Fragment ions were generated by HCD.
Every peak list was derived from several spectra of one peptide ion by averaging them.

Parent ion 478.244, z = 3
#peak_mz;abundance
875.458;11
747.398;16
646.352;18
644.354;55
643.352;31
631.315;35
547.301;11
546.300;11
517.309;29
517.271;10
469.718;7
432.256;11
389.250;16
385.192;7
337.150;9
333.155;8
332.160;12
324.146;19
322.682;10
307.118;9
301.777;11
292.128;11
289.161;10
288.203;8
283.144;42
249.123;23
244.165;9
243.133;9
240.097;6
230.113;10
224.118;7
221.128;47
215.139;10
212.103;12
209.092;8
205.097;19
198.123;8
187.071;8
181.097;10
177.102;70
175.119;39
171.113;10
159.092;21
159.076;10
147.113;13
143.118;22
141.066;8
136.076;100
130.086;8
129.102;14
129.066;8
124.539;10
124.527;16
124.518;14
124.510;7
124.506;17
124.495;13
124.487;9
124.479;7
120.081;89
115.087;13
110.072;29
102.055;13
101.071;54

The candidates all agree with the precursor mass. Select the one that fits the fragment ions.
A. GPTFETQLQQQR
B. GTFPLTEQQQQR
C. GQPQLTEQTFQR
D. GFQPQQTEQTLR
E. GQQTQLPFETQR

D

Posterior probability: 0.99
What each peak is: 120.081 -> immonium F; 177.102 -> a2; 101.071 -> immonium Q; 175.119 -> y1; 517.309 -> y4; 205.097 -> b2; 646.352 -> y5; 747.398 -> y6; 389.250 -> y3; 102.055 -> immonium E; 875.458 -> y7; 333.155 -> b3; 288.203 -> y2